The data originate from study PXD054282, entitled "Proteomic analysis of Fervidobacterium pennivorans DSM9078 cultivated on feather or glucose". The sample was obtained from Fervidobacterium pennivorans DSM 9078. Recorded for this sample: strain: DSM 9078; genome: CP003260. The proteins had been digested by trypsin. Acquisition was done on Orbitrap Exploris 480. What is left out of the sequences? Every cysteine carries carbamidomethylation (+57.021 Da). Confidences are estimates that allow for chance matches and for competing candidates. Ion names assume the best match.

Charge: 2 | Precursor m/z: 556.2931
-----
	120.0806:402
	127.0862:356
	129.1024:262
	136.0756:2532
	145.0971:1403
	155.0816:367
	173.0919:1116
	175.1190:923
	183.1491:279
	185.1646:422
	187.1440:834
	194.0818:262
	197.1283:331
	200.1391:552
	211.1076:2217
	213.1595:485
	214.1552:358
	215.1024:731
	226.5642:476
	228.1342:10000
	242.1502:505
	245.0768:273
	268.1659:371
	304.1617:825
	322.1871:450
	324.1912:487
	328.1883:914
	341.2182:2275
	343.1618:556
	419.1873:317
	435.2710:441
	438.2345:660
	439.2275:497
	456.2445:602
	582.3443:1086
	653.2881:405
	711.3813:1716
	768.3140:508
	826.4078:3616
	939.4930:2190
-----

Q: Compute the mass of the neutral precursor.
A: Computed: 1110.572 Da. Method: (m/z − 1.00728) × 2.

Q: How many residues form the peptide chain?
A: Residues: 9.

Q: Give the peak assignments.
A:
m/z 175.1190: y1
m/z 322.1871: y2
m/z 435.2710: y3
m/z 582.3443: y4
m/z 711.3813: y5
m/z 826.4078: y6
m/z 939.4930: y7
m/z 173.0919: b2
m/z 155.0816: b2-H2O
m/z 268.1659: b3-H2O
m/z 145.0971: a2
m/z 120.0806: imm(F)

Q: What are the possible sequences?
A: ATLDEFLFR
Assignment confidence: almost certain, 99%
Other possibilities: none close

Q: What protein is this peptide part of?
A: GTPase, probable translation factor (Ferpe_1263, H9UCV0), residues 116 to 124.

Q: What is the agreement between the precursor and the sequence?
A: The m/z calculates to 556.2928, so the error is +0.6 ppm.